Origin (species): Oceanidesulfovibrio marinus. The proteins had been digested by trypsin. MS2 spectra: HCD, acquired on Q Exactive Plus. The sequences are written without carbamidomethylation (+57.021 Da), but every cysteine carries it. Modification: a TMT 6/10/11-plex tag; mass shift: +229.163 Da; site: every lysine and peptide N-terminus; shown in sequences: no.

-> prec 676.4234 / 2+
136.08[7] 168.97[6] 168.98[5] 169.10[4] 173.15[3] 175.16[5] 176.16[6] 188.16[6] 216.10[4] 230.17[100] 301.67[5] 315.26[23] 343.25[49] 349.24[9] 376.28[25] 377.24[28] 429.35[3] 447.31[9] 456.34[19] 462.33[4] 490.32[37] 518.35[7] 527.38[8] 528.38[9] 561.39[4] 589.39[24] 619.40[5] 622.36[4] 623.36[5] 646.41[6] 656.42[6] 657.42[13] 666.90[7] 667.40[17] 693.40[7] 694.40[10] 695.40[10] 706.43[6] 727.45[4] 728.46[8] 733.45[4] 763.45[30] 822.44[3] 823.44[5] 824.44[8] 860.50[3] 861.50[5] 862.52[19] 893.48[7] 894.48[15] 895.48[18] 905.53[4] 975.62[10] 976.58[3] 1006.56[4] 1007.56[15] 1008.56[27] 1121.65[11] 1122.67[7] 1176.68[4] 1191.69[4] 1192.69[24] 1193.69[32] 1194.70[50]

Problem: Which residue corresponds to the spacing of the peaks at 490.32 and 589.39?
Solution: Measured gap 99.07 versus residue mass 99.07: a match to valine (V).

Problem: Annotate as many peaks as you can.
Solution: 230.17 [intact tag], 349.24 [a1], 376.28 [y1], 377.24 [b1], 447.31 [y2], 462.33 [a2], 490.32 [b2], 518.35 [y3], 561.39 [a3], 589.39 [b3], 619.40 [y4], 646.41 [b4], 706.43 [y5], 733.45 [b5], 763.45 [y6], 862.52 [y7], 905.53 [b7]

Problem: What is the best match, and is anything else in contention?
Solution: FLVGSTAAK
Confidence: near certain

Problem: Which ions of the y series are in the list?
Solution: y1, y2, y3, y4, y5, y6 and y7.

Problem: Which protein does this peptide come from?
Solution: Universal stress protein (DQK91_02470, A0A6P1ZNJ7), residues 118 to 126.